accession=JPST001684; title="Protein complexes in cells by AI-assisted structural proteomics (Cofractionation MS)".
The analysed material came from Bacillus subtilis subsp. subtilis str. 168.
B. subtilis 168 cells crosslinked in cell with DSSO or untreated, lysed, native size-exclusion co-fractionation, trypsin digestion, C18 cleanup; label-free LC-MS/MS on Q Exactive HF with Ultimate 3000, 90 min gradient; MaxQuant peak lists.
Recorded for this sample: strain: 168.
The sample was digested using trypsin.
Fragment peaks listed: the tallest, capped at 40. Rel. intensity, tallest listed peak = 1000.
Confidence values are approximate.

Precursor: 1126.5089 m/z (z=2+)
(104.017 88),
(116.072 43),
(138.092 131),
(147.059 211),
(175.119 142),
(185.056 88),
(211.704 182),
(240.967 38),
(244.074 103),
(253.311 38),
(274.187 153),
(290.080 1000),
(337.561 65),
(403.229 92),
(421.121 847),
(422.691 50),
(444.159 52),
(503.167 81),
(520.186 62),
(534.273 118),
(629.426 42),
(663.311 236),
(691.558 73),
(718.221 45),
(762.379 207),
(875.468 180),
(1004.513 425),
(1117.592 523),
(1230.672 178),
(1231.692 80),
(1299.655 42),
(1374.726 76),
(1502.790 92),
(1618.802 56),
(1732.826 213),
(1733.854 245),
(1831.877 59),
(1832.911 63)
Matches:
1. C[+71.0371]DMVDDEE[+14.0157]LLELVEMEVR, 20%
2. C[+71.0371]DMVDDE[+14.0157]ELLELVEMEVR, 15%
The doubt is over which residue is modified.
Labelled peaks, assuming the first: [(175.119, "y1"), (274.187, "y2"), (403.229, "y3"), (534.273, "y4"), (663.311, "y5"), (762.379, "y6"), (875.468, "y7"), (1004.513, "y8"), (1117.592, "y9"), (1230.672, "y10"), (1502.790, "y12"), (1732.826, "y14"), (1831.877, "y15"), (290.080, "b2"), (421.121, "b3"), (520.186, "b4"), (147.059, "a1")]